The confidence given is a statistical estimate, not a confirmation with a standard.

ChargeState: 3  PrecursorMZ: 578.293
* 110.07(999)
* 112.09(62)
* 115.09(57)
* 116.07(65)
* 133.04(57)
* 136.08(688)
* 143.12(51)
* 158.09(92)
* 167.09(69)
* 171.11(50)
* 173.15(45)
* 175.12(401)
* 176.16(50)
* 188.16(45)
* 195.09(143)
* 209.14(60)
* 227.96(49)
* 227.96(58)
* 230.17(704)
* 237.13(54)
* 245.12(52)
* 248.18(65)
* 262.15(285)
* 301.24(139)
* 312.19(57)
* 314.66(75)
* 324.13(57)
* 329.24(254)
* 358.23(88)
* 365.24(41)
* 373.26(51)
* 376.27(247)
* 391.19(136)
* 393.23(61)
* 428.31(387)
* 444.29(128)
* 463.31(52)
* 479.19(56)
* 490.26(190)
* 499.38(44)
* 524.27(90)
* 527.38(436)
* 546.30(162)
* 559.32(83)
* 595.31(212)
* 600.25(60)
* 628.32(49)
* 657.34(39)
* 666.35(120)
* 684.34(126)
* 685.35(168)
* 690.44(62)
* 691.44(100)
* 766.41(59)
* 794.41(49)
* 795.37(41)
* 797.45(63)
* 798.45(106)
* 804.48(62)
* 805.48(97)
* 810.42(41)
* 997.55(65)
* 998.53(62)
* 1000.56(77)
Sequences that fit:
- [+229.1629]-YMAAQENHDAVVR, 99%
Theoretical neutral mass: 1731.8565 Da; Intensity explained: 45%; Measured neutral mass: 1731.857 Da; Order not shown by the fragments: N7-H8
Fragment matches: 110.07 [H immonium], 112.09 [R-17 immonium], 136.08 [Y immonium], 158.09 [y1-17], 175.12 [y1], 230.17 [cleaved tag], 324.13 [internal HDA], 365.24 [a1], 373.26 [y3], 393.23 [b1], 444.29 [y4], 524.27 [b2], 559.32 [y5], 595.31 [b3], 666.35 [b4], 794.41 [b5], 810.42 [y7]

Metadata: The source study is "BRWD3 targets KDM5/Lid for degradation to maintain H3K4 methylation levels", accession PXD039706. Derived from Drosophila melanogaster. Sample details: material: embryos; time: 18-24 h after egg laying; extract: anti-HA immunoprecipitation; mixed conditions: BRWD3-HA IP and Oregon-R control IP, 3 replicates each. Digestion was done with trypsin. Fragmentation was carried out by HCD, with Orbitrap Fusion as the instrument.